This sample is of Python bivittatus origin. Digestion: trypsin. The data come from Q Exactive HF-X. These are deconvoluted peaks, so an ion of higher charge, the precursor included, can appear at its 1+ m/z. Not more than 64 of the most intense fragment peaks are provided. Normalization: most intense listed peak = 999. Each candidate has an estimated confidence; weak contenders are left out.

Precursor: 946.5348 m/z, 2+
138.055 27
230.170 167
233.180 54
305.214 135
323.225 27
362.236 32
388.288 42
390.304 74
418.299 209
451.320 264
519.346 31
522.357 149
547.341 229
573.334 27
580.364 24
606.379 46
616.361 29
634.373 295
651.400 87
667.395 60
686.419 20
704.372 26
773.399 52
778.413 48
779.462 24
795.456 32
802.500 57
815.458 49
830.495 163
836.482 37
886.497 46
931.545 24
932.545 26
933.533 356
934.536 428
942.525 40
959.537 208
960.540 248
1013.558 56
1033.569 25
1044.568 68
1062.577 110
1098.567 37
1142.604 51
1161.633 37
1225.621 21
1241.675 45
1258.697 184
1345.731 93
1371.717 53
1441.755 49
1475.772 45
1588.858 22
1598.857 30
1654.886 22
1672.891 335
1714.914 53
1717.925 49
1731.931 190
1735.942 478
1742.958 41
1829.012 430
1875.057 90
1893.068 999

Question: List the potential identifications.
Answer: (tmtpro)-LESPVEPGQEAK(tmtpro)
P(correct): 0.99

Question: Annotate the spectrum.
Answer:
451.32: y(1)
522.36: y(2)
651.40: y(3)
779.46: y(4)
836.48: y(5)
933.53: y(6)
1062.58: y(7)
1258.70: y(9)
1345.73: y(10)
418.30: b(1)
547.34: b(2)
634.37: b(3)
830.50: b(5)
959.54: b(6)
1241.68: b(9)
1441.76: b(11)
1044.57: y(7)-18
616.36: b(3)-18
390.30: a(1)
519.35: a(2)
606.38: a(3)
802.50: a(5)
931.55: a(6)
305.21: whole tag
932.55: a(6)+i
960.54: b(6)+i

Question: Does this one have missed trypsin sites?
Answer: Zero.

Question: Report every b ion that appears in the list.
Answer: b1, b2, b3, b5, b6, b9 and b11.

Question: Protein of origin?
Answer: Protein-glutamine gamma-glutamyltransferase 2 (TGM2, A0A9F3QUC0), residues 577 to 588.

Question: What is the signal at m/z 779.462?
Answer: The ion at m/z 779.462 is y(4), corresponding to the last 4 residues (QEAK), charge 1+.